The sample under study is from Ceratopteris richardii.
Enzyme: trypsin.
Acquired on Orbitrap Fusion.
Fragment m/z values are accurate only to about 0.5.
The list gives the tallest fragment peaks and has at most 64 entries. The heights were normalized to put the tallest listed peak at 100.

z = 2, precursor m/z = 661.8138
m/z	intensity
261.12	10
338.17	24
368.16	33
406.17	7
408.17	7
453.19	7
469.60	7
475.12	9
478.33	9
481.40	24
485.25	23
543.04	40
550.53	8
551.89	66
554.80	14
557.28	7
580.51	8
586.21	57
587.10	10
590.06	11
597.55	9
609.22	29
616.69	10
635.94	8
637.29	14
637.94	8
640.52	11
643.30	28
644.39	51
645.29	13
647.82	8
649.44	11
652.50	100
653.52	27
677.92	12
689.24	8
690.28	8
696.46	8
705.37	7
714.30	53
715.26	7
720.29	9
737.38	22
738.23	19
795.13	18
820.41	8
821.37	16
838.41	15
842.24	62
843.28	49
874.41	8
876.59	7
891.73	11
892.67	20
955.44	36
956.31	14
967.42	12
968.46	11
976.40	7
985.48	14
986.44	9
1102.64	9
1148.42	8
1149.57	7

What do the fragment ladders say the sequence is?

The neutral mass calculated from the precursor m/z 661.8138 and charge 2+ is 1321.613 Da.

The y ions, taken from the C-terminus, build up from water plus a proton (19.018):
y2 338.17: +319.15 = possibly R + Y (order not shown)
y3 485.25: +147.08 = a mass that would fit F, or M(+15.99)
y4 586.21: +100.96 = T
y5 714.30: +128.09 = K/Q
y6 842.24: +127.94 = K/Q
y7 955.44: +113.20 = L/I
y8 1102.64: +147.20 = F
From the end of the y ladder to the whole peptide (MH+): 219.98 = possibly G + Y (order not shown)

From the N-terminus, the b series, with one proton (1.007) as its origin:
b(n) 368.16: +367.15 = an unread stretch
b(n) 609.22: +241.06 = possibly K/Q + L/I (order not shown)
b(n) 737.38: +128.16 = K/Q
b(n) 838.41: +101.03 = T
b(n) 985.48: +147.07 = a mass that would fit F, or M(+15.99)
b(n) 1148.42: +162.94 = Y
Remaining mass between the last b ion and MH+ - H2O: 156.19 = R

The steps fix [219.98]FL(K/Q)(K/Q)T[147.07]YR, where a mass stands for residues that they leave open. L stands for leucine or isoleucine, which have the same mass.

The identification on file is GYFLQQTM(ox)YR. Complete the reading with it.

219.98 = GY (calculated 220.085)
147.07 = M(ox) (calculated 147.035)
Its calculated mass is 1321.613 Da, and the precursor gives 1321.613.

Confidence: confident
Annotation:
- 652.50: precursor-H2O(2+)
- 551.89: y8(2+)
- 842.24: y6
- 586.21: y4
- 714.30: y5
- 955.44: y7
- 368.16: b3
- 609.22: b5
- 338.17: y2
- 485.25: y3
- 737.38: b6
- 821.37: b7-NH3
- 838.41: b7
- 985.48: b8
- 956.31: y7 M+1
- 967.42: b8-H2O
- 587.10: y4 M+1
- 478.33: y7(2+)
- 720.29: b6-NH3
- 986.44: b8 M+1
- 1102.64: y8
- 1148.42: b9
- 820.41: b7-H2O
- 453.19: a4
- 715.26: y5 M+1
- 1149.57: b9 M+1